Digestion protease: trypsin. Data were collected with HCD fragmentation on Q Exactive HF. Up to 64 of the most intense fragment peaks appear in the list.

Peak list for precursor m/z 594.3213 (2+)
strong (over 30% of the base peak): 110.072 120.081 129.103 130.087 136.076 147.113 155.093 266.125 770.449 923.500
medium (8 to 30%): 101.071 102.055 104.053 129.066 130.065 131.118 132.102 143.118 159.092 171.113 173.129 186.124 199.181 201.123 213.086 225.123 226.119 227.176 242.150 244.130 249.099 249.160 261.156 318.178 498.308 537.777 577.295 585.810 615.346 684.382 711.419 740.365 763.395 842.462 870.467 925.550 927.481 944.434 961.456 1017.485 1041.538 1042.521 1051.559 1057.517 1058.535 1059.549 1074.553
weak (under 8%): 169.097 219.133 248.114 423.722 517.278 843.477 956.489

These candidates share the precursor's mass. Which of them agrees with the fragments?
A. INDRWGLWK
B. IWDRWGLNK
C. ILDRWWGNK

C
Compare the matched b and y ions: 4 for A, 6 for B and 13 for C.

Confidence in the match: very high
Peaks accounted for: {"y1+": 147.113, "y2+": 261.156, "y3+": 318.178, "y6++": 423.722, "y7+": 961.456, "y8+": 1074.553, "y8++": 537.777, "b2+": 227.176, "b4+": 498.308, "b5+": 684.382, "b6+": 870.467, "b7+": 927.481, "b8+": 1041.538, "y1-H2O+": 129.103, "y1-NH3+": 130.087, "y2-NH3+": 244.130, "y7-NH3+": 944.434, "y8-NH3+": 1057.517, "a2+": 199.181, "prec-NH3++": 585.810, "imm(W)": 159.092}